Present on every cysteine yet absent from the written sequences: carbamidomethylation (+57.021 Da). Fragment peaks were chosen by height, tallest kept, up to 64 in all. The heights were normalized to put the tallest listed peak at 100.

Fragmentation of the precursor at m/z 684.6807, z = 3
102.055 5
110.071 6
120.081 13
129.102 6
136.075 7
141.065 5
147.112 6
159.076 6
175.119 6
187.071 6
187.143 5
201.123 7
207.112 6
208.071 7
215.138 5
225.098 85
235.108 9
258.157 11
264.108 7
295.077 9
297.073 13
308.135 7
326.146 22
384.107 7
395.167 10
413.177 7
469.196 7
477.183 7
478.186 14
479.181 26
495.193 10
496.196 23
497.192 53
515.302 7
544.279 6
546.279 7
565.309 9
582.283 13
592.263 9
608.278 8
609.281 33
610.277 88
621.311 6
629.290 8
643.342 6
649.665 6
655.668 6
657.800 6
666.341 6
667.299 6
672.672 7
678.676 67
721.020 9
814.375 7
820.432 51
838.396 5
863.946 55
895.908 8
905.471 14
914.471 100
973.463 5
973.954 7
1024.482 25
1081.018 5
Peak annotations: 914.47 is y16++, 225.10 is b2, 678.68 is parent-H2O+++, 863.95 is y15++, 820.43 is y14++, 326.15 is b3, 905.47 is y16-H2O++, 258.16 is y4++, 395.17 is b4-H2O, 565.31 is y9++, 515.30 is y4, 201.12 is int(TV), 413.18 is b4, 308.14 is b3-H2O, 110.07 is Imm-H, 175.12 is y1, 655.67 is y17+++
Possible sequences: {"SHTSPAINDTVIWDRPSR": 0.90}
Modified residues: none | Formula: C88H138N28O29 | Intensity explained: 46% | Bond coverage: 7 of 17 | Precursor neutral mass: 2051.020 Da | Order not fixed by the main ion series: P5-D9, T10-D14, R15-S17

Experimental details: Conditions of this sample: run type: standard. Fragmentation = HCD. Origin: chemical peptide synthesis.